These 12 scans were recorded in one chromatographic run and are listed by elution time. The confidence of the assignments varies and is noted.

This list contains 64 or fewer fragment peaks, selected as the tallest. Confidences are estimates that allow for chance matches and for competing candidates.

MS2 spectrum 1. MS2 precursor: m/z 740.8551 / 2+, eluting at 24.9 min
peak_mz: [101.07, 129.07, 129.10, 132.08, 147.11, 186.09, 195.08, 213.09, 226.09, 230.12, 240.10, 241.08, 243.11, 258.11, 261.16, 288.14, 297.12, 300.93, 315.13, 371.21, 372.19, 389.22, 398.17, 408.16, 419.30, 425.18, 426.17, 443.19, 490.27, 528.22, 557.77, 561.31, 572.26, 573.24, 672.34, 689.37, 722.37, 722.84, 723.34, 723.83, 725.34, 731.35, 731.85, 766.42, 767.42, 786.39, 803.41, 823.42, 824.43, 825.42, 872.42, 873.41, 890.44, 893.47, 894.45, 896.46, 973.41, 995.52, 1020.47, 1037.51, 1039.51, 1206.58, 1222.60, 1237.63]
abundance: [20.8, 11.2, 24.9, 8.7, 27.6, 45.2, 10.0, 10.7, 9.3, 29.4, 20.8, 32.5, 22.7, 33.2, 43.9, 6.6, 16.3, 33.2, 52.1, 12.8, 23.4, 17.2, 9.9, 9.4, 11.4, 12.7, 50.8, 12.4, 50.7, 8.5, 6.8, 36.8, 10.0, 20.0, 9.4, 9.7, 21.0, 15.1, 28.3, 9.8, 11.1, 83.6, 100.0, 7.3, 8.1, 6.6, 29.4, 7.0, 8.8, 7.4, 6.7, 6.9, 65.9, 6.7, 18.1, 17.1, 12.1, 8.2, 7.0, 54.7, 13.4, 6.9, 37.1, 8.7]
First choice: QEGQFSNQATQNK via the M+1 peak
Confidence: near certain
Monoisotopic mass: 1478.6750 Da | Intensity explained: 75%
Marked peaks: y1 +K 147.11; y2 +N 261.16; y3 +Q 389.22; y4 +T 490.27; y5 +A 561.31; y6 +Q 689.37; y7 +N 803.41; y8 +S 890.44; y9 +F 1037.51; y11 +GQ 1222.60; b2 +QE 258.11; b3 +G 315.13; b4 +Q 443.19; y1-18 129.10; y3-18 371.21; y3-17 372.19; y6-17 672.34; y7-17 786.39; y8-17 873.41; b2-18 240.10; b2-17 241.08; b3-18 297.12; b4-18 425.18; b4-17 426.17; b5-18 572.26; b5-17 573.24; b9-17 973.41; a1 101.07; a2 230.12; precursor-18^2 731.35; precursor-17^2 731.85; internal GQ 186.09; internal NQ 243.11

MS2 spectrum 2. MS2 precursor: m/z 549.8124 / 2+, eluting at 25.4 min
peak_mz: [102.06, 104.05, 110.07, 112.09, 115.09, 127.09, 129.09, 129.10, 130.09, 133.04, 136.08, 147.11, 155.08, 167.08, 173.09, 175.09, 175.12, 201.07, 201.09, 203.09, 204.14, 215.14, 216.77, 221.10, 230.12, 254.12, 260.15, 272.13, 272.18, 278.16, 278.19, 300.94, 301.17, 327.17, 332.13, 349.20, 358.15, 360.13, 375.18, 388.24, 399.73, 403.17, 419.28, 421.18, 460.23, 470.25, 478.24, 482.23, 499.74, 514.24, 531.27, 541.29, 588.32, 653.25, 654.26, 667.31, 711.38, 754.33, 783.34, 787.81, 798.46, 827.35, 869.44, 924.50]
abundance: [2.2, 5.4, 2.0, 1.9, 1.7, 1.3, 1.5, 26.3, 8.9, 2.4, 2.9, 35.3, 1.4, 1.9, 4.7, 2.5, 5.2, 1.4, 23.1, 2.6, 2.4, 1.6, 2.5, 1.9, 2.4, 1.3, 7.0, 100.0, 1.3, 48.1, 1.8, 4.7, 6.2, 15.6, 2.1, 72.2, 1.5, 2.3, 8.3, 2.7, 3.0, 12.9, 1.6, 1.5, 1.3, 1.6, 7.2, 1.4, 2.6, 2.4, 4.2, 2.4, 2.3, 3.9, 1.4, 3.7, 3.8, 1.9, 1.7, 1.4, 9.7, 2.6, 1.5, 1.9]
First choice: SGRPIAEVNR
Confidence: long shot
Marked peaks: y1 +R 175.12; y3 +VN 388.24; y5 +AE 588.32; y7 +PI 798.46; y7^2 399.73; b3 +SGR 301.17; b7 711.38; b9 +VN 924.50; precursor-17^2 541.29; immonium E 102.06; immonium R-17 112.09

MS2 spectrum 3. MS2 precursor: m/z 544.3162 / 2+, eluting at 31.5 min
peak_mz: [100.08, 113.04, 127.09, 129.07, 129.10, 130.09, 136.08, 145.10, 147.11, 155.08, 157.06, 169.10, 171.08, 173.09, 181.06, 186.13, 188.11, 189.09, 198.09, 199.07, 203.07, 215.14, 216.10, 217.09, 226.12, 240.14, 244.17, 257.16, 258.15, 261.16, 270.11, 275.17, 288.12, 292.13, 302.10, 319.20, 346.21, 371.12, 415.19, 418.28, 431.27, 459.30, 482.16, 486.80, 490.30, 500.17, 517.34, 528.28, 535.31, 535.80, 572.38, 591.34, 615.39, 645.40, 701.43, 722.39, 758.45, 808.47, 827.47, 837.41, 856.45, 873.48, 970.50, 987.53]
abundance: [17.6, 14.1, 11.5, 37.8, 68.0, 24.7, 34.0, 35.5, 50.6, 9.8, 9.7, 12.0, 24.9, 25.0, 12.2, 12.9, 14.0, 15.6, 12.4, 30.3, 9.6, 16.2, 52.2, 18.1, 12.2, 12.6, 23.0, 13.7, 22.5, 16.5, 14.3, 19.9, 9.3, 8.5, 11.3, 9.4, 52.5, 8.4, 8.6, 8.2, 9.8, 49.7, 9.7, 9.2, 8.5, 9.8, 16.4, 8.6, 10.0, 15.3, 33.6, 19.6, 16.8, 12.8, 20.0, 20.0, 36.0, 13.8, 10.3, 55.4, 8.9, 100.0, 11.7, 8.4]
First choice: DTAK[Carbamidomethyl]ALGLNK
Confidence: very likely
Monoisotopic mass: 1086.6033 Da | Intensity explained: 23%
Marked peaks: y1 +K 147.11; y2 +N 261.16; y4 +GL 431.27; y6 +AL 615.39; y9^2 +TAK[Carbamidomethyl] 486.80; b2 +DT 217.09; b3 +A 288.12; b8 827.47; y1-18 129.10; y1-17 130.09; b2-18 199.07; b3-18 270.11; a2 189.09; precursor-18^2 535.31

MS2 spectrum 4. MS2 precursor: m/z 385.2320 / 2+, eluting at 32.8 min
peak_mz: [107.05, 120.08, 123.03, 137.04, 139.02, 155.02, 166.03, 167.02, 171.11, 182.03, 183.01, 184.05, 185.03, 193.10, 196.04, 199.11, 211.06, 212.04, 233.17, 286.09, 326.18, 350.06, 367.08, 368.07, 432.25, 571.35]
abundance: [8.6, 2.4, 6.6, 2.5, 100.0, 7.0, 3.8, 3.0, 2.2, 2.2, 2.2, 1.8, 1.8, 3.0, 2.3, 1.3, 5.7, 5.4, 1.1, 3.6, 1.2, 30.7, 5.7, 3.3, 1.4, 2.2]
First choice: unassigned

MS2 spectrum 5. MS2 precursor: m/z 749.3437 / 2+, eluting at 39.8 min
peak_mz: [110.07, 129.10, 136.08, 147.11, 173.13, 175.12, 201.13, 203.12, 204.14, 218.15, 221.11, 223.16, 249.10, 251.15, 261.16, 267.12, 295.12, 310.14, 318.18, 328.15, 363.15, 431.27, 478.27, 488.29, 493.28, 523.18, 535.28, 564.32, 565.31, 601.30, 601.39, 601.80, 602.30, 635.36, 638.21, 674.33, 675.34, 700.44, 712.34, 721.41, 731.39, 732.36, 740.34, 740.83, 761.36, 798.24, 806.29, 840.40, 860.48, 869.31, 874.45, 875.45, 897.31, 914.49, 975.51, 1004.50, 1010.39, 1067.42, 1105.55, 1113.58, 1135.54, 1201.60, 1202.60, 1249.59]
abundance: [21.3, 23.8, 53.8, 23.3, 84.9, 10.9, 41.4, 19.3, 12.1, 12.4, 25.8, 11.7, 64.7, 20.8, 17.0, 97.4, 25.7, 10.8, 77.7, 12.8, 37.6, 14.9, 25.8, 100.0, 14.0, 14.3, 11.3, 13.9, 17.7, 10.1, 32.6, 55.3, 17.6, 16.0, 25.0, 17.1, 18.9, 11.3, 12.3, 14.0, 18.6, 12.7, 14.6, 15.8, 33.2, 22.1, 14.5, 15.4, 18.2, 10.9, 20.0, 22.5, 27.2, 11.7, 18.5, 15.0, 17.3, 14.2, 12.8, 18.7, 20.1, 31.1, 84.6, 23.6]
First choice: [Glu->pyro-Glu]-EHNC[Carbamidomethyl]DC[Carbamidomethyl]VIGLGGGK
Confidence: likely
Marked peaks: y1 +K 147.11; y2 +G 204.14; y3 +G 261.16; y4 +G 318.18; y5 +L 431.27; y6 +G 488.29; y8 +VI 700.44; y9 +C[Carbamidomethyl] 860.48; y10 +D 975.51; y11 +C[Carbamidomethyl] 1135.54; y12 +N 1249.59; b2 +[Glu->pyro-Glu]-EH 249.10; b3 +N 363.15; b4 +C[Carbamidomethyl] 523.18; b5 +D 638.21; b6 +C[Carbamidomethyl] 798.24; b7 +V 897.31; b8 +I 1010.39; b9 +G 1067.42; y1-18 129.10; a2 221.11; precursor-18^2 740.34; precursor-17^2 740.83; immonium H 110.07

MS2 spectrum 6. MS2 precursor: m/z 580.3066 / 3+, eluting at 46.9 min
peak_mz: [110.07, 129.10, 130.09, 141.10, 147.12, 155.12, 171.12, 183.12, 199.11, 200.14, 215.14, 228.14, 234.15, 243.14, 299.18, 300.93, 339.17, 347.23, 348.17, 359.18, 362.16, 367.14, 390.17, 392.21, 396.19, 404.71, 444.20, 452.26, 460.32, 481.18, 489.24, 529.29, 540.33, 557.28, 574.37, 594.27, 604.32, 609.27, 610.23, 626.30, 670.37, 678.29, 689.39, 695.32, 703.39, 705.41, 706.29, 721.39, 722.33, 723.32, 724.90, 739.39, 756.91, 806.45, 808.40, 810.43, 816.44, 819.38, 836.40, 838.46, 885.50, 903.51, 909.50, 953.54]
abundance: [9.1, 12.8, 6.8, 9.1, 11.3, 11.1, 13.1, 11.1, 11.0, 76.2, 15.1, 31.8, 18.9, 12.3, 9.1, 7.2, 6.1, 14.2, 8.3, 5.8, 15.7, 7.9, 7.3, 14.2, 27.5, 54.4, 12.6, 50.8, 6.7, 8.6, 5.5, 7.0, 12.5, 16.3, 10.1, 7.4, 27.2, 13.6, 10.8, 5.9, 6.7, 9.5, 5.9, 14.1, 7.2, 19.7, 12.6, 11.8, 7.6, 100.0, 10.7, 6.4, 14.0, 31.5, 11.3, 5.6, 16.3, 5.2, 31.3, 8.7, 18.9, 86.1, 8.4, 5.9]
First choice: IEN[Deamidated]HNNIPTMNILSK
Confidence: toss-up
Alternatives: IENHN[Deamidated]NIPTMNILSK, toss-up
Localization is not certain.
Marked peaks (best match): y1 +K 147.12; y2 +S 234.15; y3 +L 347.23; y4 +I 460.32; y5 +N 574.37; y7 +TM 806.45; y8 +P 903.51; y8^2 452.26; b2 +IE 243.14; b5 +N[Deamidated]HN 609.27; b6 +N 723.32; b6^2 362.16; b7 +I 836.40; y1-18 129.10; y1-17 130.09; y8-18 885.50; b6-17 706.29; b7-17 819.38; a2 215.14; a6 695.32; a7 808.40; internal PT-28 171.12; internal PT 199.11; internal NI-28 200.14; internal NI 228.14; internal MNI 359.18; internal N[Deamidated]HN 367.14; internal PTMN 444.20; internal N[Deamidated]HNN 481.18; internal PTMNI 557.28; internal PTMNIL 670.37; immonium H 110.07

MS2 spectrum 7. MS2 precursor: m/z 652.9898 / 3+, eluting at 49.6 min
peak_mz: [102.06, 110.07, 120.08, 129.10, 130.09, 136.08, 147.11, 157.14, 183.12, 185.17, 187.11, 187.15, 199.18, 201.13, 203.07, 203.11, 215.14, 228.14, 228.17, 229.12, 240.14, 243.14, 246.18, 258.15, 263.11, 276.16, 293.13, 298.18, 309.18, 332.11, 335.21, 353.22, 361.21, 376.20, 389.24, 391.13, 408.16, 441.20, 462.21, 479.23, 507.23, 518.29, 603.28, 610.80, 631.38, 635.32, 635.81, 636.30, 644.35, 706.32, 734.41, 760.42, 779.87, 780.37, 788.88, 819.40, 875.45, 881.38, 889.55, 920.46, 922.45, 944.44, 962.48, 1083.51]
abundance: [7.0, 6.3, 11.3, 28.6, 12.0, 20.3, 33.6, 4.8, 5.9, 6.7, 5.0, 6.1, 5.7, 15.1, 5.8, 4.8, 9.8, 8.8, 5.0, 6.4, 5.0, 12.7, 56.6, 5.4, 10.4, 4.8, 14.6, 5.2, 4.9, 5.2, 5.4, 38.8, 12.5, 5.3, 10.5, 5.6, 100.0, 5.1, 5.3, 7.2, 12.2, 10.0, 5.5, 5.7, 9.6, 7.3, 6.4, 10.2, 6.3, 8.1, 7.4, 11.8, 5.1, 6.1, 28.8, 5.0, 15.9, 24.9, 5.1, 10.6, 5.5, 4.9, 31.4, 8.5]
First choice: VDKEMYDISDEIELEK via the M+1 peak
Confidence: near certain
Monoisotopic mass: 1954.9081 Da | Intensity explained: 32%
Marked peaks: y1 +K 147.11; y2 +E 276.16; y3 +L 389.24; y4 +E 518.29; y5 +I 631.38; y6 +E 760.42; y7 +D 875.45; y8 +S 962.48; b5 603.28; b7 +YD 881.38; b7^2 441.20; y1-18 129.10; y1-17 130.09; y2-18 258.15; a2 187.11; internal SDE 332.11; immonium E 102.06; immonium Y 136.08

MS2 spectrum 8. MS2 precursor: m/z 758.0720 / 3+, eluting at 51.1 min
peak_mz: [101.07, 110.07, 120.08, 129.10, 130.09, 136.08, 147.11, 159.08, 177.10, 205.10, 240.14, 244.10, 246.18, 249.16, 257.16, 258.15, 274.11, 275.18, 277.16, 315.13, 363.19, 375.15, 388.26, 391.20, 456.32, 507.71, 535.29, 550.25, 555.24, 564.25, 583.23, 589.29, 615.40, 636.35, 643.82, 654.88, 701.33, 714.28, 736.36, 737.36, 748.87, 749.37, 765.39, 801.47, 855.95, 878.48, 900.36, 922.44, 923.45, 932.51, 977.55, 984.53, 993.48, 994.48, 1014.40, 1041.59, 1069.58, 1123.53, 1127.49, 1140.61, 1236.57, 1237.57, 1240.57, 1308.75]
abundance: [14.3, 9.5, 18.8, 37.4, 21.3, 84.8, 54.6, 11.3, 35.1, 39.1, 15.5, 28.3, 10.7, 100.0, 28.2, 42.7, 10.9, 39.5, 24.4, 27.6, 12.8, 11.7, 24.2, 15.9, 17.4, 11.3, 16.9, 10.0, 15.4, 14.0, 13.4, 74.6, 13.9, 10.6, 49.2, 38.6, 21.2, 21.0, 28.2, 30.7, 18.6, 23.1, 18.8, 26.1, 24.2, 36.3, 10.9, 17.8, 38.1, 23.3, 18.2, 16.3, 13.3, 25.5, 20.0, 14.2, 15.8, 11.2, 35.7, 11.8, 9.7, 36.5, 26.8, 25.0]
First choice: GFVGSISGEEPGLGVYHEPIVK via the M+1 peak
Confidence: very likely
Monoisotopic mass: 2270.1583 Da | Intensity explained: 33%
Marked peaks: y1 +K 147.11; y2 +V 246.18; y4 +PI 456.32; y9 1041.59; y12 +PGL 1308.75; y12^2 654.88; y16^2 855.95; y19^2 +GSI 984.53; b2 +GF 205.10; y1-18 129.10; y1-17 130.09; a2 177.10; internal GSI-18 240.14; internal GSI 258.15; internal SGE 274.11; internal FVGS 391.20; immonium H 110.07; immonium F 120.08; immonium Y 136.08

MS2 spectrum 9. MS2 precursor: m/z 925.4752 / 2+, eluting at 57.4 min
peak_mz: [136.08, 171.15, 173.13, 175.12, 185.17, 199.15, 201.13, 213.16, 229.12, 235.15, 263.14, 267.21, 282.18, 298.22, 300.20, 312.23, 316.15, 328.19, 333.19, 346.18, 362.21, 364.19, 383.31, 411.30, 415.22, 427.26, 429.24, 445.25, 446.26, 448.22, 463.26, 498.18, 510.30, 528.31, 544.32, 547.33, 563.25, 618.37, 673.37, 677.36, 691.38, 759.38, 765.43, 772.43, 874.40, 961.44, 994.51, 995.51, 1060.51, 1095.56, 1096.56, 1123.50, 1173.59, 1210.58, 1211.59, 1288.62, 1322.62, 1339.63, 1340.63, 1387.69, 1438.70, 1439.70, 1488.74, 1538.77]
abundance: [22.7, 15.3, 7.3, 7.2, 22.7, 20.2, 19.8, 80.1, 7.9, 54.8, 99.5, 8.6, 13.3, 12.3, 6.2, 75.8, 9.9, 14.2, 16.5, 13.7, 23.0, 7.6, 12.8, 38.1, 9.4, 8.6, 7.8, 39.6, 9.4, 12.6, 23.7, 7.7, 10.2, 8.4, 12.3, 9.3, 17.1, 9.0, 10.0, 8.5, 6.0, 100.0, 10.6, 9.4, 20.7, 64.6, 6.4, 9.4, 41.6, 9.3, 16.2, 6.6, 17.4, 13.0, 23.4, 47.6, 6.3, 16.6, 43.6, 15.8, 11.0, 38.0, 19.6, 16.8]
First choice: VYVTVDLVSDPVDN[Ammonia-loss]GFK
Confidence: likely
Marked peaks: y4 448.22; y5 +D 563.25; y7 +PV 759.38; y8 +D 874.40; y9 +S 961.44; y10 +V 1060.51; y11 +L 1173.59; y12 +D 1288.62; y13 +V 1387.69; y14 +T 1488.74; b2 +VY 263.14; b3 +V 362.21; b4 +T 463.26; b6 +VD 677.36; b4-18 445.25; b5-18 544.32; b7-18 772.43; a2 235.15; internal VT-28 173.13; internal LV-28 185.17; internal VT 201.13; internal LV 213.16; internal DL 229.12; internal VTV-18 282.18; internal VTV 300.20; internal TVD 316.15; internal VDL 328.19; internal VTVD 415.22; internal VDLV 427.26; internal TVDL 429.24; immonium Y 136.08

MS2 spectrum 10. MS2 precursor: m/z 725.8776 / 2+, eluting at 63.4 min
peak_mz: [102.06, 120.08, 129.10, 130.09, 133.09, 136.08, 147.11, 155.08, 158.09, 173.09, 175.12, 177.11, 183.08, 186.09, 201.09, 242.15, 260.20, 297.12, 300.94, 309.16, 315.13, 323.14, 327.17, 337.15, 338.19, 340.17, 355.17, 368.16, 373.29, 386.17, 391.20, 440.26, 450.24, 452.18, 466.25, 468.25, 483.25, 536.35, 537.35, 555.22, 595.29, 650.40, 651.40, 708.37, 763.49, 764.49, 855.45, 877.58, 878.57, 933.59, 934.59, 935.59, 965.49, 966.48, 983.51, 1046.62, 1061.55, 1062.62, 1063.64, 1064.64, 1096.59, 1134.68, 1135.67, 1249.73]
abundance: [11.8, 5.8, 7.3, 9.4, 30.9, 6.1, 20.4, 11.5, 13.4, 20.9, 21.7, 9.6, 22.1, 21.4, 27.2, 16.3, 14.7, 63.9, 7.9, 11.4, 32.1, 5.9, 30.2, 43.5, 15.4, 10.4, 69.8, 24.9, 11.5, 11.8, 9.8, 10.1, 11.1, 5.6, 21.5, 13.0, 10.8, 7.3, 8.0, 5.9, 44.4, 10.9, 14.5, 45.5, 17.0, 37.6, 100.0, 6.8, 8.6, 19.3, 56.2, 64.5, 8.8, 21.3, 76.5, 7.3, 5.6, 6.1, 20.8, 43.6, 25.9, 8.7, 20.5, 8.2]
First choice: D[Dehydrated]GSILQFIEQYR
Confidence: toss-up
Alternatives: DGS[Dehydrated]ILQFIEQYR, long shot
Localization is not certain.
Marked peaks (best match): y1 +R 175.12; y2 +Y 338.19; y3 +Q 466.25; y4 +E 595.29; y5 +I 708.37; y6 +F 855.45; y7 +Q 983.51; y8 +L 1096.59; b4 355.17; b5 +L 468.25; y1-17 158.09; y7-17 966.48; y7-18^2 483.25; b4-18 337.15; b5-18 450.24; a4 327.17; a5 440.26; immonium E 102.06; immonium F 120.08; immonium Y 136.08

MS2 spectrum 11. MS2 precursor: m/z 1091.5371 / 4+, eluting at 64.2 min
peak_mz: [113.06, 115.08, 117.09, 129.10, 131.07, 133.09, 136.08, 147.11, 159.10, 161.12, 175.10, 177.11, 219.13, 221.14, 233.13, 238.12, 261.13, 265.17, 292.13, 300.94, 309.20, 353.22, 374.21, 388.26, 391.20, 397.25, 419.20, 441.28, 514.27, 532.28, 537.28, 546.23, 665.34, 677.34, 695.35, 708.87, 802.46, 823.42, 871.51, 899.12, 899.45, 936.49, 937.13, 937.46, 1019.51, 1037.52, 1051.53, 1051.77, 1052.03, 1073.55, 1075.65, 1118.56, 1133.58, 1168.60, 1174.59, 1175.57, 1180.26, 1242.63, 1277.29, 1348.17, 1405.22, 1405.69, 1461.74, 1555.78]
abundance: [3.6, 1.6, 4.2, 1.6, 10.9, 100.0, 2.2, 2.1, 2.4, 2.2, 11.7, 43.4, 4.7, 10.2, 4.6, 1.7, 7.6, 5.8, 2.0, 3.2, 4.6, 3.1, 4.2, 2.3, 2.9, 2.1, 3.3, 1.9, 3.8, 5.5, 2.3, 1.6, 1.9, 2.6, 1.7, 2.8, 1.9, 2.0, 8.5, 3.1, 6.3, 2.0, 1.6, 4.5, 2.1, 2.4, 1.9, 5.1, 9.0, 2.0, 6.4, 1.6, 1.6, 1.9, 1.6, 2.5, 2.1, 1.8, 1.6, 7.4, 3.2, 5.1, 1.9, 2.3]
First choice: GTPYIYQGEEIGMLNPDFADIKDYVDIETHNAYAELQK via the M+2 peak
Confidence: likely
Alternatives: GTPYIYQGEEIGMLN[Deamidated]PDFADIKDYVDIETHNAYAELQK via the M+1 peak, long shot
A deamidated peptide is hard to tell from a heavier isotope of the unmodified one.
Marked peaks (best match): y1 +K 147.11; y3 +LQ 388.26; y8 936.49; y9 +H 1073.55; y9^2 537.28; y10 +T 1174.59; y12^2 +IE 708.87; y20^2 1168.60; y23^2 +PDF 1348.17; y23^3 899.12; y24^3 +N 937.13; y25^2 +L 1461.74; y27^2 +GM 1555.78; y27^3 1037.52; y31^3 1180.26; y33^3 +YQ 1277.29; y36^4 +PYI 1051.53; b4 419.20; b5 +I 532.28; b6 +Y 695.35; b7 +Q 823.42; b37^3 1405.69; y1-18 129.10; b3-18 238.12; b5-18 514.27; b6-18 677.34; a4 391.20; immonium Y 136.08; y24^3+i 937.46; y36^4+i 1051.77; y36^4+2i 1052.03

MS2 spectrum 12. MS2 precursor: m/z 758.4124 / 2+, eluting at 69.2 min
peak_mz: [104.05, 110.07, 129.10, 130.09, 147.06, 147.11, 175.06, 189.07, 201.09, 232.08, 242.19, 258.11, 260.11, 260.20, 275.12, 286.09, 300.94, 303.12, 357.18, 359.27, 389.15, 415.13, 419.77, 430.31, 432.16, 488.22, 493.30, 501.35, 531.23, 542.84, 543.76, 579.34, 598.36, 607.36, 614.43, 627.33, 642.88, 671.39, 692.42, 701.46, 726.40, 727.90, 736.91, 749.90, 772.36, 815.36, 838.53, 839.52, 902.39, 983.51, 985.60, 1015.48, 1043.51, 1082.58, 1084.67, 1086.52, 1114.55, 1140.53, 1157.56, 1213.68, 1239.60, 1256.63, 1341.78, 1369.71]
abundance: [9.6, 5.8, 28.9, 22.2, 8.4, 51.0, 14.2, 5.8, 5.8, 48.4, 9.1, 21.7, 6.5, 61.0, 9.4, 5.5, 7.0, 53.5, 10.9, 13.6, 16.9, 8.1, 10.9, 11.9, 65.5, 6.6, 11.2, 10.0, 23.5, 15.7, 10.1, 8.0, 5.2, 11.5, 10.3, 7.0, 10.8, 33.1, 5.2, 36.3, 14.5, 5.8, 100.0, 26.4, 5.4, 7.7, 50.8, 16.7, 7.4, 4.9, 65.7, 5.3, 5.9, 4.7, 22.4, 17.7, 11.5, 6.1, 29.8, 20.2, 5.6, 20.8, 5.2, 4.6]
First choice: [Carbamyl]-MGAEVFHSLAAVLK
Confidence: very likely
Monoisotopic mass: 1514.7915 Da | Intensity explained: 76%
Marked peaks: y1 +K 147.11; y2 +L 260.20; y3 +V 359.27; y4 +A 430.31; y5 +A 501.35; y6 +L 614.43; y7 +S 701.46; y8 +H 838.53; y8^2 419.77; y9 +F 985.60; y9^2 493.30; y10 +V 1084.67; y10^2 542.84; y11^2 +E 607.36; y12^2 +A 642.88; y13 +G 1341.78; y13^2 671.39; b1 +[Carbamyl]-M 175.06; b2 +G 232.08; b3 +A 303.12; b4 +E 432.16; b5 +V 531.23; b7 +FH 815.36; b8 +S 902.39; b9 +L 1015.48; b10 +A 1086.52; b10^2 543.76; b11 +A 1157.56; b12 +V 1256.63; b13 +L 1369.71; y1-18 129.10; y1-17 130.09; y2-18 242.19; y11-18^2 598.36; a1 147.06; a3 275.12; precursor-17^2 749.90; internal AE 201.09; internal GAE 258.11; internal GAEV 357.18; immonium M 104.05; immonium H 110.07

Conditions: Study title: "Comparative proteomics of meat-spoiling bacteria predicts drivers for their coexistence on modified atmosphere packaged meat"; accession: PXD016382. Proteins were proteolysed with trypsin. Fragmentation: HCD; instrument: Q Exactive HF-X.